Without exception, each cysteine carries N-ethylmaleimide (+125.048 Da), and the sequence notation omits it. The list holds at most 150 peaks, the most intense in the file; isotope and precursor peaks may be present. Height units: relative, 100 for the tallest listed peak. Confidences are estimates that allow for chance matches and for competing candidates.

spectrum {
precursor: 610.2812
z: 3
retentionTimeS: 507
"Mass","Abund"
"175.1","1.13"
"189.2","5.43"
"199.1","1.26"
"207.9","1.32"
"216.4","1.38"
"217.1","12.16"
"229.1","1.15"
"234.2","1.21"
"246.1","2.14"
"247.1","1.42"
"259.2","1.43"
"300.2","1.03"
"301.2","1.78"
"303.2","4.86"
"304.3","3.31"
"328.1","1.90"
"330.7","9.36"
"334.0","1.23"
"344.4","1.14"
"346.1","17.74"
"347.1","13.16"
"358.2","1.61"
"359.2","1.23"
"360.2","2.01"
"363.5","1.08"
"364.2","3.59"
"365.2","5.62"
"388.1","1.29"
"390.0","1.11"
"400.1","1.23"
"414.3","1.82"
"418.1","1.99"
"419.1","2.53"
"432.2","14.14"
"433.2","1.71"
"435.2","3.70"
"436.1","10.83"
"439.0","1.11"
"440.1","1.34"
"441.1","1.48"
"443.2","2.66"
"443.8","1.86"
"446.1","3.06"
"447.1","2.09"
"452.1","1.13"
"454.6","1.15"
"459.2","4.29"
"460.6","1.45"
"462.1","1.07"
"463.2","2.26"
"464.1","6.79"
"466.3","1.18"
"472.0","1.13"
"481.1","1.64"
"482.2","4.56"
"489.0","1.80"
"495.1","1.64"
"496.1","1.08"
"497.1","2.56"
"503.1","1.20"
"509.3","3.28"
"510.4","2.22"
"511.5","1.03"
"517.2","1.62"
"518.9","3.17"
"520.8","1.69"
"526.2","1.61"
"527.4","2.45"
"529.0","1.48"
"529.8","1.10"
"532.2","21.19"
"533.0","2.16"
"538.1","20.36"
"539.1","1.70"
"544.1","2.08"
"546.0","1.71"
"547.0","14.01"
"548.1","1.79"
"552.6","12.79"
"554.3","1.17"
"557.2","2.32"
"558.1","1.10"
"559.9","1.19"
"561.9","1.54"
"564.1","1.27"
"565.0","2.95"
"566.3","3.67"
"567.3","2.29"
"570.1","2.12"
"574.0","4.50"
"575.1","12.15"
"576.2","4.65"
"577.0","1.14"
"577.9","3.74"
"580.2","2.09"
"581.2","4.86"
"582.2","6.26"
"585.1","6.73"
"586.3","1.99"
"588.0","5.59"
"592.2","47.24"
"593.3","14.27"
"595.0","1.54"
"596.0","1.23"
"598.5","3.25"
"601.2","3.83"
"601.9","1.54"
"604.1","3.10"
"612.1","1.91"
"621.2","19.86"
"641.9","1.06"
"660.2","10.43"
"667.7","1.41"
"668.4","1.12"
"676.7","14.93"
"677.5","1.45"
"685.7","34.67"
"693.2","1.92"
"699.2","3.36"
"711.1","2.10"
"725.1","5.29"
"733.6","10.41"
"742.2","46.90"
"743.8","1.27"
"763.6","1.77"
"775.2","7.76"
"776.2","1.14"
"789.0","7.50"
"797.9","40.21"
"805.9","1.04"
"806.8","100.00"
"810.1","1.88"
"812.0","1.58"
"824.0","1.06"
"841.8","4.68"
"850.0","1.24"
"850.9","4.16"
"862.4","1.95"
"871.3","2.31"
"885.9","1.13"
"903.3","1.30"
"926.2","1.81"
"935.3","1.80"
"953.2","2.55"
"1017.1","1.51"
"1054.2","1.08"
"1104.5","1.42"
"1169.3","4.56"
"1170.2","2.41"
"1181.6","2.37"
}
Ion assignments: 217.1: b2 | 303.2: y2 | 330.7: y5^2+ | 346.1: b3 | 432.2: y3 | 433.2: y3 iso1 | 459.2: b4 | 509.3: y8^2+ | 538.1: y13^3+ | 547.0: y4 | 548.1: y4 iso1 | 552.6: y9^2+ | 570.1: b5-H2O | 585.1: b10^2+ | 588.0: b5 | 621.2: y10^2+ | 660.2: y5 | 676.7: y11-H2O^2+ | 685.7: y11^2+ | 699.2: b12^2+ | 725.1: b6 | 733.6: y12-H2O^2+ or y12-NH3^2+ | 742.2: y12^2+ | 775.2: y6 | 776.2: y6 iso1 | 797.9: y13-H2O^2+ | 806.8: y13^2+ | 841.8: b14^2+ | 871.3: y14^2+ | 1169.3: b10 | 1170.2: b10 iso1
Interpretation: SEEIEHSNQDLDERK [firm]
Modified residues: none | Chemical formula: C73H117N23O32 | Share of listed intensity explained: 55% | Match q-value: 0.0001 | Measured neutral mass: 1827.822 Da | Order taken from the database: N8-Q9

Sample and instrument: Protein cleavage by trypsin. Setup: Orbitrap Fusion Lumos, CID. The fragment scans are low resolution (about ±0.5 m/z).